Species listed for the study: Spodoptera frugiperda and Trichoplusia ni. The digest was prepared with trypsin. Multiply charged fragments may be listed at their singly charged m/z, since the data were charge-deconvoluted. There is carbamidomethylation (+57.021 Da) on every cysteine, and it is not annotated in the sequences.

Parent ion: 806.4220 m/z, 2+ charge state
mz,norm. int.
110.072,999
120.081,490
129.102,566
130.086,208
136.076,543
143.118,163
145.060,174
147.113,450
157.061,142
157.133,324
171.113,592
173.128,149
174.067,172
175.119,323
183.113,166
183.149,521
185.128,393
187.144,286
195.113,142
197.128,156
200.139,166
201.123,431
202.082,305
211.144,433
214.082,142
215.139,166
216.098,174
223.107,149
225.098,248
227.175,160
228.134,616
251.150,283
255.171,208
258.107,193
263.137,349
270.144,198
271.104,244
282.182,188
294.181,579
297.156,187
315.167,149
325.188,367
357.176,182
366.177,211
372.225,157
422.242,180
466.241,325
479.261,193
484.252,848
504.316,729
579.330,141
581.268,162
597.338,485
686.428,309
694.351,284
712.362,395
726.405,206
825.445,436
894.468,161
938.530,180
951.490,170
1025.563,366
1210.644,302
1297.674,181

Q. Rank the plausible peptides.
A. LGGSSGGASILDLHSGAL 99%

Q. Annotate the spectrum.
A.
immonium H: 110.07
a2: 143.12
b2: 171.11
y2-H2O: 185.13
a3: 200.14
internal GGS: 202.08
internal GAS: 216.10
b3: 228.13
b4-H2O: 297.16
b4: 315.17
internal DLH: 366.18
y5-H2O: 466.24
internal LDLH: 479.26
y5: 484.25
y6-H2O: 579.33
y6: 597.34
y7-H2O: 694.35
y7: 712.36
y8: 825.45
y9: 938.53
y10: 1025.56
y13: 1210.64
y14: 1297.67

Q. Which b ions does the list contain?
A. b2, b3 and b4.

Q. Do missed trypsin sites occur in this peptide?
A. Zero.

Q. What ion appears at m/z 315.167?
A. The peak at m/z 315.167 is the ion b4, which here means the first 4 residues (LGGS), charge 1+.

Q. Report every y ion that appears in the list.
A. y5, y6, y7, y8, y9, y10, y13 and y14.